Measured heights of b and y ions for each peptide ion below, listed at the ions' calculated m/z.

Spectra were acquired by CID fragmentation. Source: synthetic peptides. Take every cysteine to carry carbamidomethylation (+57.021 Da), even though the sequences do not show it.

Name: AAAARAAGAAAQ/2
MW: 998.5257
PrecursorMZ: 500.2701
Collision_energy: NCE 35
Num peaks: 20
218.114 19 y2
285.156 6 b4
289.151 39 y3
356.198 14 b9^2
360.188 6 y4
391.717 36 b10^2
417.209 42 y5
429.233 19 y10^2
441.257 11 b5
464.752 8 y11^2
488.246 25 y6
512.294 11 b6
559.283 8 y7
583.331 64 b7
640.353 22 b8
711.390 100 b9
715.385 6 y8
782.427 69 b10
786.422 6 y9
857.459 6 y10

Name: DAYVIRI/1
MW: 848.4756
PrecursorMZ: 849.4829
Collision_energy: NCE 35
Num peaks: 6
350.135 8 b3
449.203 8 b4
562.287 2 b5
663.419 2 y5
718.388 14 b6
734.456 100 y6

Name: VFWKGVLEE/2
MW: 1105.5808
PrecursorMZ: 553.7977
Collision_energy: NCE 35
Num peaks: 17
247.144 23 b2
277.103 5 y2
390.187 12 y3
415.750 4 b7^2
430.729 8 y7^2
433.223 11 b3
480.271 51 b8^2
489.255 100 y4
504.263 16 y8^2
546.277 51 y5
561.318 3 b4
674.372 12 y6
717.408 16 b6
830.492 20 b7
860.451 57 y7
959.535 22 b8
1007.520 4 y8

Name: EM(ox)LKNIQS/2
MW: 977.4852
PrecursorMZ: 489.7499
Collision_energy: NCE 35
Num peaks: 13
234.108 17 y2
259.636 11 b4^2
277.085 5 b2
347.193 2 y3
373.199 11 b6^2
390.169 3 b3
425.229 2 y7^2
437.229 100 b7^2
461.235 8 y4
589.330 14 y5
702.414 11 y6
745.391 12 b6
873.450 3 b7

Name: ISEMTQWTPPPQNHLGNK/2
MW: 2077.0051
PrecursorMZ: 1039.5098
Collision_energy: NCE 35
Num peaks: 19
431.261 2 y4
568.320 2 y5
682.363 2 y6
690.313 3 b6
809.410 2 y14^2
810.422 2 y7
874.930 3 y15^2
876.392 5 b7
907.474 5 y8
939.452 2 y16^2
966.457 4 b17^2
977.440 13 b8
1004.527 9 y9
1074.492 2 b9
1101.580 100 y10
1202.628 19 y11
1388.707 7 y12
1647.758 1 b14
1760.842 2 b15

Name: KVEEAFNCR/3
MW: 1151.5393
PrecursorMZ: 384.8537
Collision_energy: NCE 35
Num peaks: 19
175.119 3 y1
225.100 16 y3^2
228.171 1 b2
243.632 2 b4^2
279.150 14 b5^2
298.634 49 y4^2
334.153 5 y5^2
335.150 16 y2
352.684 43 b6^2
357.213 5 b3
409.706 8 b7^2
449.193 100 y3
463.195 3 y7^2
486.256 21 b4
489.721 1 b8^2
512.729 4 y8^2
557.293 80 b5
596.261 20 y4
704.361 7 b6

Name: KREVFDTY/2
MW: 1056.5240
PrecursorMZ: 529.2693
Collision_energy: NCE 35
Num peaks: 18
182.081 21 y1
257.161 2 b4^2
283.129 64 y2
285.203 8 b2
330.695 5 b5^2
388.208 63 b6^2
398.156 20 y3
414.246 6 b3
438.732 67 b7^2
465.222 2 y7^2
513.314 20 b4
545.224 1 y4
644.293 4 y5
660.383 28 b5
773.335 7 y6
775.410 100 b6
876.457 13 b7
929.436 5 y7

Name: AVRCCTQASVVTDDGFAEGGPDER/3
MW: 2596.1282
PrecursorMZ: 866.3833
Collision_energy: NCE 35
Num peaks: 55
258.624 2 y4^2
304.162 14 y2
327.214 2 b3
374.665 1 b6^2
380.167 2 y7^2
415.686 2 y8^2
419.188 2 y3
438.694 2 b7^2
474.213 4 b8^2
487.245 5 b4
489.220 4 y9^2
516.241 21 y4
517.731 12 y10^2
567.263 15 b10^2
573.263 44 y5
575.244 7 y11^2
616.797 18 b11^2
630.284 100 y6
632.757 10 y12^2
647.275 4 b5
667.321 14 b12^2
683.281 14 y13^2
724.835 11 b13^2
732.815 13 y14^2
748.323 8 b6
759.327 63 y7
782.350 14 y15^2
810.859 13 b15^2
825.866 22 y16^2
830.364 95 y8
876.381 11 b7
884.393 17 b16^2
919.912 19 b17^2
925.414 9 y18^2
947.419 11 b8
975.937 47 y19^2
977.432 14 y9
984.433 75 b18^2
1012.944 50 b19^2
1034.454 27 y10
1041.454 43 b20^2
1055.953 3 y20^2
1133.519 23 b10
1135.968 6 y21^2
1147.494 10 b22^2
1149.481 13 y11
1212.016 20 b23^2
1214.019 2 y22^2
1232.587 12 b11
1263.553 2 y23^2
1264.508 20 y12
1333.635 3 b12
1365.555 16 y13
1448.662 3 b13
1464.624 6 y14

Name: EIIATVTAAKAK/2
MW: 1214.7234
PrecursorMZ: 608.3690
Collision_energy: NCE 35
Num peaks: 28
218.150 5 y2
243.134 17 b2
295.187 4 y6^2
344.721 4 y7^2
346.245 6 y3
356.218 13 b3
395.245 5 y8^2
417.282 12 y4
427.255 7 b4
430.764 11 y9^2
487.306 65 y10^2
488.319 25 y5
499.798 10 b10^2
528.303 10 b5
535.316 17 b11^2
543.848 49 y11^2
589.367 100 y6
627.371 24 b6
688.435 47 y7
728.419 16 b7
789.483 80 y8
799.456 10 b8
860.520 75 y9
870.493 7 b9
973.604 36 y10
998.588 4 b10
1069.625 14 b11
1086.688 5 y11

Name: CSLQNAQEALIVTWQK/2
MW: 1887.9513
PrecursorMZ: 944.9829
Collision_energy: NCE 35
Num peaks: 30
275.171 2 y2
361.154 8 b3
461.251 21 y3
489.213 8 b4
562.298 100 y4
603.255 6 b5
643.859 3 y11^2
661.367 95 y5
674.293 7 b6
764.910 4 y13^2
774.451 57 y6
802.351 7 b7
821.452 16 y14^2
864.968 1 y15^2
887.535 30 y7
931.394 7 b8
958.572 29 y8
1002.431 9 b9
1087.615 35 y9
1115.515 28 b10
1215.673 45 y10
1228.599 43 b11
1286.710 26 y11
1327.667 51 b12
1400.753 33 y12
1428.715 11 b13
1528.812 15 y13
1614.794 3 b14
1641.896 1 y14
1742.853 2 b15

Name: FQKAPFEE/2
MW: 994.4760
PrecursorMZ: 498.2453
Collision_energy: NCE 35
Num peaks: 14
148.060 5 y1
276.134 42 b2
277.103 9 y2
360.197 2 b6^2
404.229 10 b3
424.171 3 y3
424.719 39 b7^2
475.266 25 b4
521.224 25 y4
572.319 2 b5
592.261 26 y5
719.388 13 b6
720.356 100 y6
848.430 26 b7

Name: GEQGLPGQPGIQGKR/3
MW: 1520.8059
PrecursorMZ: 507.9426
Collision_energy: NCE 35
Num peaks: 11
187.071 4 b2
315.130 6 b3
372.151 1 b4
378.230 2 y7^2
470.770 2 y9^2
485.235 30 b5
519.296 100 y10^2
575.838 6 y11^2
604.349 47 y12^2
668.378 20 y13^2
755.452 2 y7

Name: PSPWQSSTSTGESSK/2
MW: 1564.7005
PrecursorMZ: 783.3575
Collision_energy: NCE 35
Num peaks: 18
321.177 3 y3
468.224 1 b4
507.241 3 y5
596.283 4 b5
608.289 5 y6
642.789 4 y12^2
683.315 3 b6
691.315 100 y13^2
695.321 7 y7
734.831 12 y14^2
796.368 6 y8
883.400 11 y9
958.427 2 b9
970.432 30 y10
1098.491 20 y11
1245.538 3 b12
1284.570 4 y12
1381.623 9 y13